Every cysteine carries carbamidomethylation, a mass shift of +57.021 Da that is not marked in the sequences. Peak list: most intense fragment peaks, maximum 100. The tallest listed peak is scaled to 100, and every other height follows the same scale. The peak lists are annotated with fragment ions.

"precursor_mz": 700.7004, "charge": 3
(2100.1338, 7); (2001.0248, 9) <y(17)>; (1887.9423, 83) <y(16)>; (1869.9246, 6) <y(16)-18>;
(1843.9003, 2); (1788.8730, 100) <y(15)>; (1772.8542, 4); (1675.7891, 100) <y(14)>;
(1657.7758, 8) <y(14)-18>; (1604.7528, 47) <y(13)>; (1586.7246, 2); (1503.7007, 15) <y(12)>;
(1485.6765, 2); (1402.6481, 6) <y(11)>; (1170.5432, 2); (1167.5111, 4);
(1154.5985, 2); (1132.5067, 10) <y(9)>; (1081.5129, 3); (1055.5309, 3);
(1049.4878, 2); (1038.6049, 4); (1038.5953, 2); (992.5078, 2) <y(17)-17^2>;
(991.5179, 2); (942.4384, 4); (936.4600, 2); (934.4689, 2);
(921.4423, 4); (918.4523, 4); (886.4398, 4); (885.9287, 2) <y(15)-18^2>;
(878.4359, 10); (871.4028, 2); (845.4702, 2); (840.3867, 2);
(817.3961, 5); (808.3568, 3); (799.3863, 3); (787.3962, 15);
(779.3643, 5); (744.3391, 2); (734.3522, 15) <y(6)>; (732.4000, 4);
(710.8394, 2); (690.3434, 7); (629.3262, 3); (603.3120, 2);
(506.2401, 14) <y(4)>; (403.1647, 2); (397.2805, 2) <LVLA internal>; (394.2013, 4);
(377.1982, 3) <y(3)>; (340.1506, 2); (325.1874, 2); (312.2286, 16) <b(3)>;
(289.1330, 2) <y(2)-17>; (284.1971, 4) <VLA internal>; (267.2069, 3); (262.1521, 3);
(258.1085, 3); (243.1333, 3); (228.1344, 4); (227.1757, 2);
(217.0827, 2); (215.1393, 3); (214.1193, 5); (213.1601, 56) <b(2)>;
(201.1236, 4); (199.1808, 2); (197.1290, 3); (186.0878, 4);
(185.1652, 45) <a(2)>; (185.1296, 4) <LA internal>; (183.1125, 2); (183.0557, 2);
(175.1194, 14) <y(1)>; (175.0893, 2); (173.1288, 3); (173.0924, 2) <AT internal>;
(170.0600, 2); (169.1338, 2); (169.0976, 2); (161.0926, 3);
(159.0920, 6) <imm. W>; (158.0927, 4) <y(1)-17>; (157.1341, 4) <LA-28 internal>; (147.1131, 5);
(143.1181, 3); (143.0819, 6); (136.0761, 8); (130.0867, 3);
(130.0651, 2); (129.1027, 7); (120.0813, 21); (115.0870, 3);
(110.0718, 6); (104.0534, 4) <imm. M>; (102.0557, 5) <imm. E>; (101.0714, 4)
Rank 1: VLVLATTNRPWDLDEAMR
Confidence: secure
Modified residues: none; Calculated monoisotopic mass: 2099.0834 Da; Share of listed intensity explained: 69%; Cleavages seen: 12 of 17; Protein match: Katanin p60 ATPase-containing subunit A1 (KATNA1, Q38CB9); Protein positions: 539-556

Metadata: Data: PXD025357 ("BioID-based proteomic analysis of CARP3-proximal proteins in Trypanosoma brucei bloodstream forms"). The sample analysed here came from Trypanosoma brucei. Cleavage enzyme: trypsin. The mass spectrometer was Q Exactive. The software merged each recognised isotope cluster into one peak at charge 1.